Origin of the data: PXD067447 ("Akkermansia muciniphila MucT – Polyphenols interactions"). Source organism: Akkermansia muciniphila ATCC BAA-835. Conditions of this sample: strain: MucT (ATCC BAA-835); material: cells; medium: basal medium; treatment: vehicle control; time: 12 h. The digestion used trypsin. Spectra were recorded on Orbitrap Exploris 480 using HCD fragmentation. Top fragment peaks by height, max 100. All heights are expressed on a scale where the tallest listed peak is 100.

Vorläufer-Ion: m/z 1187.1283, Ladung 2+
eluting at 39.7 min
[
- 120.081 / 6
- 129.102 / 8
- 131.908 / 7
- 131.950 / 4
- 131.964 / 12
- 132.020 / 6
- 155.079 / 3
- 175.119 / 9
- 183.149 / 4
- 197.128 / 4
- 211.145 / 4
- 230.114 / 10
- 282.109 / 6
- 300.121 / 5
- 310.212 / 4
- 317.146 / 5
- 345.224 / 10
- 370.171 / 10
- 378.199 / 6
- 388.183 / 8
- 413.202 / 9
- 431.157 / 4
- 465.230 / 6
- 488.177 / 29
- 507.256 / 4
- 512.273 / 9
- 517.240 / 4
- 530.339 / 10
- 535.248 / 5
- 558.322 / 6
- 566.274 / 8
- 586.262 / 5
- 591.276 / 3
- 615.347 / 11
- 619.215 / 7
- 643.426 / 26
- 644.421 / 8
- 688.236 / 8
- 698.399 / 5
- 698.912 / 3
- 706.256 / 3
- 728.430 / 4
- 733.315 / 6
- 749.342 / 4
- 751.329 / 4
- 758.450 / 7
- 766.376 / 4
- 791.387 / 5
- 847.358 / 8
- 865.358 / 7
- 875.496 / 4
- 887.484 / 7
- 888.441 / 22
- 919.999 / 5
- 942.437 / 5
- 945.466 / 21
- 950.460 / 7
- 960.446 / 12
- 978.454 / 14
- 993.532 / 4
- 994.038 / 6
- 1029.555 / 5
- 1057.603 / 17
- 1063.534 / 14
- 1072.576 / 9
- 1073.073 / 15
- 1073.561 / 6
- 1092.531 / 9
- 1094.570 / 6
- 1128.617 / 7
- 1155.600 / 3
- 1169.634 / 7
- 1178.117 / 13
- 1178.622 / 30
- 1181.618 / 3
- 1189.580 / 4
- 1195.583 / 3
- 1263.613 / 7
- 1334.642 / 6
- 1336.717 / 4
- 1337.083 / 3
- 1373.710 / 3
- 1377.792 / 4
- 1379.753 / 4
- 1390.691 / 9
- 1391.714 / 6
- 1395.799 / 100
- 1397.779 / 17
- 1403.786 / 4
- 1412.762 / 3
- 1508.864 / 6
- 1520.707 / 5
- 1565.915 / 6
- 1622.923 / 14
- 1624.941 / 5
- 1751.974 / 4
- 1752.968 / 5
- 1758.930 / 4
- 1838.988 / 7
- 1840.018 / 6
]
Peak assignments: 175.119 -> y1 +R | 345.224 -> y3 +GL | 530.339 -> y5 +GK | 643.426 -> y6 +L | 758.450 -> y7 +D | 887.484 -> y8 +E | 1057.603 -> y10 +GL | 1128.617 -> y11 +A | 1395.799 -> y14 +PIG | 698.399 -> y14++ | 1508.864 -> y15 +L | 1565.915 -> y16 +G | 1622.923 -> y17 +G | 1751.974 -> y18 +E | 1838.988 -> y19 +S | 919.999 -> y19++ | 993.532 -> y20++ +F | 1072.576 -> y22++ +SA | 230.114 -> b2 +TQ | 317.146 -> b3 +S | 388.183 -> b4 +A | 535.248 -> b5 +F | 751.329 -> b7 +SE | 865.358 -> b9 +GG | 978.454 -> b10 +L | 1377.792 -> y14-H2O | 300.121 -> b3-NH3 | 370.171 -> b4-H2O | 517.240 -> b5-H2O | 733.315 -> b7-H2O | 847.358 -> b9-H2O | 960.446 -> b10-H2O | 507.256 -> a5 | 950.460 -> a10 | 1178.117 -> prec-H2O++ | 1178.622 -> prec-NH3++ | 183.149 -> internal-LP-CO | 211.145 -> internal-LP | 120.081 -> imm F | 994.038 -> y20++ isotope | 1073.073 -> y22++ isotope | 1752.968 -> y18 isotope
Candidates, best first:
  TQSAFSEGGLPIGAGLEDLGKGLR (99%)
Theoretical neutral mass: 2372.2336 Da
Error: +3.6 ppm
Backbone bonds with an ion: 17 of 23
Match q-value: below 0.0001
Protein's organism: Akkermansia muciniphila
Precursor neutral mass: 2372.242 Da